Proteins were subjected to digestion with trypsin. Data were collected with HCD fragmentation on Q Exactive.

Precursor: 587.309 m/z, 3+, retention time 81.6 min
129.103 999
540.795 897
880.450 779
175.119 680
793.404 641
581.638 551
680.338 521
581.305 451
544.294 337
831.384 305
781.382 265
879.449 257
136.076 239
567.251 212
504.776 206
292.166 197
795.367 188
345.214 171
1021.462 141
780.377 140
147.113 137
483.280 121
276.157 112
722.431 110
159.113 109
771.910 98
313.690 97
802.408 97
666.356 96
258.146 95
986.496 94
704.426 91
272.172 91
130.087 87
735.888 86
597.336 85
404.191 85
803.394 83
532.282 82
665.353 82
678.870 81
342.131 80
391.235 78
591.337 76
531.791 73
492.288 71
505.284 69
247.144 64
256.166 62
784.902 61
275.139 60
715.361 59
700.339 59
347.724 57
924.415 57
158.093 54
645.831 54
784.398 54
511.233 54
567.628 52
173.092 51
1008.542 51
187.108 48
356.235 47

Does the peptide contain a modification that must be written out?
Modifications to report: none.

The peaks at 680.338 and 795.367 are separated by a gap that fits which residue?
Taking the difference yields 115.029, in agreement with aspartate (D), residue mass 115.027.

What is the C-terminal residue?
Residue: arginine (R).

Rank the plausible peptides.
EAIRRLPEDLYNDR 0.99

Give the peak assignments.
136.076 -> immonium Y, 158.093 -> y1-NH3, 173.092 -> a2, 175.119 -> y1, 313.690 -> b5++, 342.131 -> internal PED, 404.191 -> y3, 483.280 -> b8++, 511.233 -> y8++, 531.791 -> b9-H2O++, 532.282 -> b9-NH3++, 540.795 -> b9++, 544.294 -> y13+++, 567.251 -> y4, 581.305 -> parent-H2O+++, 581.638 -> parent-NH3+++, 597.336 -> b10++, 645.831 -> y10++, 678.870 -> b11++, 680.338 -> y5, 715.361 -> y11-NH3++, 722.431 -> b6-NH3, 735.888 -> b12++, 771.910 -> y12-NH3++, 784.398 -> b13-H2O++, 784.902 -> b13-H2O++ M+1, 793.404 -> b13++, 795.367 -> y6, 924.415 -> y7, 1021.462 -> y8